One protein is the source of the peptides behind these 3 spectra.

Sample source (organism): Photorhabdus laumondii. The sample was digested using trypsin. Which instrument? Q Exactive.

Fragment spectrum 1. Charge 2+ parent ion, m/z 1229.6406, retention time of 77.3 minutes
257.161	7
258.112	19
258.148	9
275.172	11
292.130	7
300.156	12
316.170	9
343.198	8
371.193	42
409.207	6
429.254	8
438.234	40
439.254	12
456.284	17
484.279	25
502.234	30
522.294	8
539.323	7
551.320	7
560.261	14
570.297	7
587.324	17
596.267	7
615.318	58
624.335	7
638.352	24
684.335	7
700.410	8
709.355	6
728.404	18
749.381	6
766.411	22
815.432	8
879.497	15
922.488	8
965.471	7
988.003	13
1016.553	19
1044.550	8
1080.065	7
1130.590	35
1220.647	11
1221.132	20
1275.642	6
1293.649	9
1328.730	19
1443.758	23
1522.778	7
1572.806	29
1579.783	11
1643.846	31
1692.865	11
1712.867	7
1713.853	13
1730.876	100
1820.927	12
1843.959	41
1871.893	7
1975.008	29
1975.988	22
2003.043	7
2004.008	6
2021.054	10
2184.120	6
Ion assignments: {"y2": 275.172, "y3": 438.234, "y4": 551.320, "y5": 638.352, "y6": 766.411, "y7": 879.497, "y8": 1016.553, "y9": 1130.590, "y11": 1328.730, "y12": 1443.758, "y13": 1572.806, "y14": 1643.846, "y15": 1730.876, "y16": 1843.959, "y16 2+": 922.488, "y17": 1975.008, "y17 2+": 988.003, "y18 2+": 1044.550, "y19 2+": 1080.065, "b3": 300.156, "b4": 371.193, "b5": 484.279, "b6": 615.318, "b7": 728.404, "b8": 815.432, "b15": 1579.783, "b16": 1692.865, "b17": 1820.927, "b19": 2021.054, "b20": 2184.120, "y2-H2O": 257.161, "y2-NH3": 258.148, "y6-NH3": 749.381, "y15-H2O": 1712.867, "y15-NH3": 1713.853, "b19-H2O": 2003.043, "b19-NH3": 2004.008, "a4": 343.198, "a5": 456.284, "a6": 587.324, "a7": 700.410, "precursor-NH3 2+": 1221.132, "int. GEA": 258.112, "int. YQ": 292.130, "int. ALM": 316.170, "int. ALMI": 429.254, "y17 isotope": 1975.988}
Peptide call: IGEALMISAEDVVNHIQSIYQK
Certainty: near certain

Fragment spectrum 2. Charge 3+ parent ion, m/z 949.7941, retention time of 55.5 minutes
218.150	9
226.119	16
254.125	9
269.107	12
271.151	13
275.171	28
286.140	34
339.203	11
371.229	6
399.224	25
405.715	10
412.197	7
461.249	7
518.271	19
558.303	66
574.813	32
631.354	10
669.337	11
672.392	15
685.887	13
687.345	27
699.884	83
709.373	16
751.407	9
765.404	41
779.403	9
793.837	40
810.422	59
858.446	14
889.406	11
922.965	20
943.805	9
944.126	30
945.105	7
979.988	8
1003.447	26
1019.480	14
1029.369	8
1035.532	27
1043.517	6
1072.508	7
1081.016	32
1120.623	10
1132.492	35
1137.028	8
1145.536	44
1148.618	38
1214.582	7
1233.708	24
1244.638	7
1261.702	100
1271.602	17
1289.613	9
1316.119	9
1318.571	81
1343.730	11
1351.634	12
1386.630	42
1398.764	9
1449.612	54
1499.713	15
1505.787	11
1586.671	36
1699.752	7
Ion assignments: {"y2": 218.150, "y3": 275.171, "y4": 461.249, "y5": 558.303, "y6": 687.345, "y8": 889.406, "y9": 1003.447, "y10": 1132.492, "y11": 1318.571, "y12": 1449.612, "y13": 1586.671, "y13 2+": 793.837, "y14": 1699.752, "y17 2+": 1019.480, "b2": 271.151, "b6": 709.373, "b7": 810.422, "b7 2+": 405.715, "b9": 1035.532, "b9 2+": 518.271, "b10": 1148.618, "b10 2+": 574.813, "b11": 1261.702, "b11 2+": 631.354, "b12": 1398.764, "b12 2+": 699.884, "b13 2+": 765.404, "b14 2+": 858.446, "b15 2+": 922.965, "b16 2+": 979.988, "b18 2+": 1081.016, "b19 2+": 1145.536, "y6-H2O": 669.337, "b2-NH3": 254.125, "b18-NH3 2+": 1072.508, "b19-NH3 2+": 1137.028, "a10": 1120.623, "a11": 1233.708, "int. PQ": 226.119, "int. HM": 269.107, "int. PQL": 339.203, "int. PWGA": 412.197}
Peptide call: NRPNNITPQLIHMWENSDEPWGAK
Certainty: near certain

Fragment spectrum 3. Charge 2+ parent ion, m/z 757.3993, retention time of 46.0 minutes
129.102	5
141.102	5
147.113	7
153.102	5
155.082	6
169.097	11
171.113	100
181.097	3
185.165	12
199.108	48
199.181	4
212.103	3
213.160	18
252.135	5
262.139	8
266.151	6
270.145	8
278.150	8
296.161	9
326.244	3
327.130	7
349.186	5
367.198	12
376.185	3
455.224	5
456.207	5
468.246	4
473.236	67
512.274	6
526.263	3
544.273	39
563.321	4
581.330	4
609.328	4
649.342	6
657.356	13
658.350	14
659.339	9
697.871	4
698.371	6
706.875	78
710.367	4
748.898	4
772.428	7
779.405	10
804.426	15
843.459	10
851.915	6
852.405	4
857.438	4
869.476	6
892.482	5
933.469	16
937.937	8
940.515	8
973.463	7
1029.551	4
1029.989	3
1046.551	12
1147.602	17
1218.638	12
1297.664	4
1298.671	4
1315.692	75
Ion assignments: {"y1": 147.113, "y2": 262.139, "y3": 376.185, "y4": 473.236, "y5": 544.273, "y6": 657.356, "y7": 804.426, "y8": 933.469, "y9": 1046.551, "y10": 1147.602, "y11": 1218.638, "y12": 1315.692, "y12 2+": 658.350, "y13 2+": 706.875, "b2": 199.108, "b3": 296.161, "b4": 367.198, "b5": 468.246, "b6": 581.330, "b7": 710.367, "b8": 857.438, "y1-H2O": 129.102, "y4-H2O": 455.224, "y4-NH3": 456.207, "y5-H2O": 526.263, "y12-NH3": 1298.671, "y12-H2O 2+": 649.342, "y13-H2O 2+": 697.871, "b2-H2O": 181.097, "b3-H2O": 278.150, "b4-H2O": 349.186, "b6-H2O": 563.321, "a2": 171.113, "int. PA-CO": 141.102, "int. PA": 169.097, "int. PN": 212.103, "int. PAT-H2O": 252.135, "int. PPA": 266.151, "int. PAT": 270.145, "int. PND": 327.130, "int. PATLE": 512.274, "int. PPATLE": 609.328, "int. PATLEF": 659.339, "y13-H2O 2+ isotope": 698.371}
Peptide call: TPPATLEFIAPNDK
Certainty: near certain

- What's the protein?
  PAS domain-containing protein (GPY51_04735, A0A6L9JJW5).

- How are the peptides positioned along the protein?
  NRPNNITPQLIHMWENSDEPWGAK (6-29), TPPATLEFIAPNDK (140-153), IGEALMISAEDVVNHIQSIYQK (174-195).

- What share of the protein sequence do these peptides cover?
  covered=60; length=230 residues; coverage=26%